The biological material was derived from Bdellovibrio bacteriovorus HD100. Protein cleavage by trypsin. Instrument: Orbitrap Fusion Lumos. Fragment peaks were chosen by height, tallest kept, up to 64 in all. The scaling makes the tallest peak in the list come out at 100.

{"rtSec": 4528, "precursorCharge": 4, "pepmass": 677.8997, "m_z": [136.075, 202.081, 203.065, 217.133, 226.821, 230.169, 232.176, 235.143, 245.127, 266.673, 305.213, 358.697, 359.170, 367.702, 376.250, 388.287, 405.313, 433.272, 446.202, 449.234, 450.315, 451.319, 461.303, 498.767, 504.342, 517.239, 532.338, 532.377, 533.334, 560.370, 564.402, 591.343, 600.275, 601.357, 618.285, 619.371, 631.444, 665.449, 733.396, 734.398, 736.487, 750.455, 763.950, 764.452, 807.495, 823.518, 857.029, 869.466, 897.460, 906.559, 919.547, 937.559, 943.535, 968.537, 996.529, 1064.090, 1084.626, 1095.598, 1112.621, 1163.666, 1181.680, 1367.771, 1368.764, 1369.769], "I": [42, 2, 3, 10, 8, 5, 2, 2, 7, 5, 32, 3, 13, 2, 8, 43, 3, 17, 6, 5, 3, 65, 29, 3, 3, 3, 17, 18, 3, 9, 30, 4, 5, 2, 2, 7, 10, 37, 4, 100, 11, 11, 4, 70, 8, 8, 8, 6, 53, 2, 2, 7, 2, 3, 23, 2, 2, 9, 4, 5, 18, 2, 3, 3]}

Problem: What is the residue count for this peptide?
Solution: Peptide length = 17 residues.

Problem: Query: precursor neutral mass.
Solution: In daltons, 2707.570, from (m/z − 1.00728) × 4.

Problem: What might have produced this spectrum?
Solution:
1. [TMTpro]-AGVSDYVVK[TMTpro]PFNSATLK[TMTpro]: 99%

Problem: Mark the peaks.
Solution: y1 451.32 | y2 564.40 | y3 665.45 | y4 736.49 | y5 823.52 | y6 937.56 | y7 1084.63 | y8 1181.68 | y8++ 591.34 | y9++ 807.50 | y10++ 857.03 | y11++ 906.56 | b1 376.25 | b2 433.27 | b3 532.34 | b4 619.37 | b5 734.40 | b6 897.46 | b7 996.53 | b8 1095.60 | b9++ 764.45 | b12++ 943.54 | y6-H2O 919.55 | y8-H2O 1163.67 | b4-H2O 601.36 | b15-H2O++ 1064.09 | a3 504.34 | a6 869.47 | a7 968.54 | internal NS 202.08 | internal SD 203.07 | internal PF-CO 217.13 | internal PF 245.13 | internal PFN 359.17 | internal PFNS 446.20 | internal PFNSA 517.24 | internal VK[TMTpro] 532.38 | internal PFNSAT 618.29 | internal VVK[TMTpro] 631.44 | immonium Y 136.08 | intact tag 305.21

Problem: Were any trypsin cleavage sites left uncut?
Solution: None.